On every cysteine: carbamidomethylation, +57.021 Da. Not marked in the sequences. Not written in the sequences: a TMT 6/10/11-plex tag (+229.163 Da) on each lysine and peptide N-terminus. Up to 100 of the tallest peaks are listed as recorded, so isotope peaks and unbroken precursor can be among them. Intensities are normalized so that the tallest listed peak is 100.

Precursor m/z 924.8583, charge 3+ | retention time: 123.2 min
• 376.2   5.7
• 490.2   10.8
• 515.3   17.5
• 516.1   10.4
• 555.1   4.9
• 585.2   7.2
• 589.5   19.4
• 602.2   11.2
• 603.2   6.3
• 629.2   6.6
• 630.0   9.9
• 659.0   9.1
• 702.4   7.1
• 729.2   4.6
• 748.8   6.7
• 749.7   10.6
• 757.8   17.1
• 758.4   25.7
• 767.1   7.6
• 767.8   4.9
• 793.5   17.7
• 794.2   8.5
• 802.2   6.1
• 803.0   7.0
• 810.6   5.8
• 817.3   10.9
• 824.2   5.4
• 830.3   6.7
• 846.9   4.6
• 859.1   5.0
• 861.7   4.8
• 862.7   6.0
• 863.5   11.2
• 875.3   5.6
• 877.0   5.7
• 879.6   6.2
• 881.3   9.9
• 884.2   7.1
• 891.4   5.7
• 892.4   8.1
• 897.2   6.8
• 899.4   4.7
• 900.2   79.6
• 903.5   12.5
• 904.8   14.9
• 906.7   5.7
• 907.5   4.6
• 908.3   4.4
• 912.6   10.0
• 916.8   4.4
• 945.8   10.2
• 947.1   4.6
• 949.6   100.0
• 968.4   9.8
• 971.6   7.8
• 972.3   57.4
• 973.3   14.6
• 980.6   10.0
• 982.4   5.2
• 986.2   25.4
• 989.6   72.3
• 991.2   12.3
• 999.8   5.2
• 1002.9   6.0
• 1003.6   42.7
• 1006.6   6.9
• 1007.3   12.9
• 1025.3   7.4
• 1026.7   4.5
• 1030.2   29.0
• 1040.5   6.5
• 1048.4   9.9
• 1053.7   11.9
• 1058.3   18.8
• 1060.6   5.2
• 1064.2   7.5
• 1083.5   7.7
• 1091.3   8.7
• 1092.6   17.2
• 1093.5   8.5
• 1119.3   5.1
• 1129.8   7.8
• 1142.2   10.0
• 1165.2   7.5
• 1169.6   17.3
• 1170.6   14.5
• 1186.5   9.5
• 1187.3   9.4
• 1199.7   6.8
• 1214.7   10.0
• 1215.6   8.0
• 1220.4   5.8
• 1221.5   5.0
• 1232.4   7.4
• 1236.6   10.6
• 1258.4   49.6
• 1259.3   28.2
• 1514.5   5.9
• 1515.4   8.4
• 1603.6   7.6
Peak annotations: [(376.2, "y1"), (490.2, "y2"), (589.5, "y3"), (630.0, "b11^2+"), (659.0, "y9^2+"), (702.4, "y4"), (758.4, "y11^2+"), (793.5, "b14-18^2+"), (817.3, "b6"), (830.3, "y5"), (891.4, "y14^2+"), (972.3, "b17^2+"), (1048.4, "b9"), (1092.6, "b19^2+"), (1142.2, "b20^2+"), (1169.6, "y8"), (1170.6, "y8 isotope"), (1186.5, "y20^2+"), (1258.4, "b11"), (1259.3, "b11 isotope"), (1603.6, "b14")]
Best match: TANTSLSSGPLPTFPLEQLVNK, almost certain, 99%
Modified residues: only the fixed ones | Share of listed intensity explained: 27% | Backbone bonds with an ion: 12 of 21 | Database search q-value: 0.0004 | Protein match: Villin-1 (Vil1, Q62468) | Location: 754-775 | Species: Mus musculus | Observed mass: 2771.553 Da | Specificity: one end was not made by the enzyme | Order not shown by the fragments: T1-A2, N3-L6, P10-L11, P12-T13, P15-E17

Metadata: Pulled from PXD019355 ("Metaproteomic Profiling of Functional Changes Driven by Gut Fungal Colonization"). Source organism: Mus musculus. Conditions of this sample: material: jejunal tissue. The sample was digested using trypsin. Acquisition: CID on Orbitrap Fusion Lumos. Low-resolution MS/MS; allow 0.5 m/z on fragment masses.